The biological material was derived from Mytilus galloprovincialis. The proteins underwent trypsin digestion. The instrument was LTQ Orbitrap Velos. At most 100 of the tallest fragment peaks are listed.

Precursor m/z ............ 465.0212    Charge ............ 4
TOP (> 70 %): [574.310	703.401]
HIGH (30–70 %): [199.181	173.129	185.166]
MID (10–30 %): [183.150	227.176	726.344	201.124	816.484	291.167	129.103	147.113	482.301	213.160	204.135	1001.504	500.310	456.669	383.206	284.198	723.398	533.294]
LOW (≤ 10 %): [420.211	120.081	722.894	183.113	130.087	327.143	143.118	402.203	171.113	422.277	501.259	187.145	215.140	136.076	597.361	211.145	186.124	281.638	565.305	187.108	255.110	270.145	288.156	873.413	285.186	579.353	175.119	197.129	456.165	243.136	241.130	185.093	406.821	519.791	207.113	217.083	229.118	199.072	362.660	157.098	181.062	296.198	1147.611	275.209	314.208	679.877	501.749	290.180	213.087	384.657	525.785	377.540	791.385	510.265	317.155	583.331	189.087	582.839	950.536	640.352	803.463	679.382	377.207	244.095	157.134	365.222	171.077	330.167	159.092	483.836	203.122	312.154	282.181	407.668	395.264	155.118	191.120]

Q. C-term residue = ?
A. Lysine, K.

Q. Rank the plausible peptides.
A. LVTVSPIPIDREDFKK
Certainty: 99%

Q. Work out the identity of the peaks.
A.
| m/z | ion |
|---|---|
| 120.08 | Imm-F |
| 129.10 | y1-H2O |
| 130.09 | y1-NH3 |
| 147.11 | y1 |
| 185.17 | a2 |
| 213.16 | b2 |
| 270.15 | internal TVS-H2O |
| 275.21 | y2 |
| 288.16 | internal TVS |
| 296.20 | b3-H2O |
| 314.21 | b3 |
| 383.21 | y9+++ |
| 395.26 | b4-H2O |
| 422.28 | y3 |
| 482.30 | b5-H2O |
| 500.31 | b5 |
| 525.79 | y8++ |
| 565.31 | y9-H2O++ |
| 574.31 | y9++ |
| 579.35 | b6-H2O |
| 597.36 | b6 |
| 679.38 | y11++ |
| 722.89 | y12++ |
| 723.40 | y12++ isotope |
| 726.34 | internal PIDRED |
| 1147.61 | y9 |

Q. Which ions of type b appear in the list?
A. b2, b3, b5 and b6.

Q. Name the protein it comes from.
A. Arsenite methyltransferase (MGAL_10B025177, A0A8B6F131), residues 231 to 246 (not unique: other genes encoding it, 1).